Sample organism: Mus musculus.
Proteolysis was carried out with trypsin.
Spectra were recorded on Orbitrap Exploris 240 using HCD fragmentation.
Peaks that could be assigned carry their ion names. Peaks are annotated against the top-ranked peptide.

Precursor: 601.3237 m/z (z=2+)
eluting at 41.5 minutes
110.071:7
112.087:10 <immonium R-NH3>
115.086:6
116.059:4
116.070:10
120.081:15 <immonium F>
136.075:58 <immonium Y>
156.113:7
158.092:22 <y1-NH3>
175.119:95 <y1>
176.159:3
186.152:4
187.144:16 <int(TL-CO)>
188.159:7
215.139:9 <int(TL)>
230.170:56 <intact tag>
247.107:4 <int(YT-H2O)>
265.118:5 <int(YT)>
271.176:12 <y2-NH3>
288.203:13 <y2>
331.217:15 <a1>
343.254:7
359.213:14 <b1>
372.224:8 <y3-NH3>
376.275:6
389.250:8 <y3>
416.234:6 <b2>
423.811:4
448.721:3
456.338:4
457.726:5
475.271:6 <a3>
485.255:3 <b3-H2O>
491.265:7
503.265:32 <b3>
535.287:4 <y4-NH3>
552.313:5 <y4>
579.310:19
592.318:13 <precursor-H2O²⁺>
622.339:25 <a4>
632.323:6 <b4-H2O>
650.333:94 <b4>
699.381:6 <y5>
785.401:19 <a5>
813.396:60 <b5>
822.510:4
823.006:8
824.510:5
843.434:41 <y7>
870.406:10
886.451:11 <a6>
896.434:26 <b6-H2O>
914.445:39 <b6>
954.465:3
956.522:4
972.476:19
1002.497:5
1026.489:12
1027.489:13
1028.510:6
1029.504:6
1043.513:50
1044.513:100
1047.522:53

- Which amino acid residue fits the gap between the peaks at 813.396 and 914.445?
  Taking the difference yields 101.049, in agreement with threonine (T), residue mass 101.048.

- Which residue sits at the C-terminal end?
  Arginine [R].

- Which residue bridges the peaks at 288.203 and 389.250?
  The gap is 101.047, which matches threonine (T), residue mass 101.048.

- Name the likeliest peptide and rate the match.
  [+229.1629]-EGSFYTLR
Estimated probability: 0.99
Close rivals: n/a